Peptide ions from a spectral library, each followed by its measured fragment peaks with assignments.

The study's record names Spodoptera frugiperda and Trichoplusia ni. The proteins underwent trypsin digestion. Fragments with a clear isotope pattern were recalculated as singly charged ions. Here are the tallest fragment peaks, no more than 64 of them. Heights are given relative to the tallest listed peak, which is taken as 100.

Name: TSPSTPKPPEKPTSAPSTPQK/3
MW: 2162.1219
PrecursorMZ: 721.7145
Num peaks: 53
129.102 11 y(1)-H2O+
143.081 2
147.113 1 y(1)+
157.098 2
161.092 9 a(2)+
167.081 2
171.113 2
175.118 2
185.091 3
189.086 6 b(2)+
197.127 1
199.107 2
210.053 1
226.156 11
253.142 1
268.128 12 b(3)-H2O+
286.140 3 b(3)+
355.200 2 y(3)-NH3+
372.225 15 y(3)+
452.251 17 int KPPE
508.273 2
511.283 2 int PSTPK
525.339 13
534.860 1
576.230 2
591.985 2
594.323 23
622.391 13
651.354 2
657.352 13 y(6)+
659.018 11 y(19)+++
659.364 12
659.687 8
677.393 6 int PKPPEK
703.390 3
704.379 14
728.386 2 y(7)+
808.421 2
815.423 8 y(8)+
845.462 10 y(16)++
845.974 9
896.485 2
915.474 2
916.463 6 y(9)+
962.525 9
1013.522 37 y(10)+
1033.555 2
1199.584 9
1441.768 100
1464.754 10
1464.775 43 y(14)+
1877.995 8 y(18)+
1975.036 25 y(19)+
Est. probability: 99%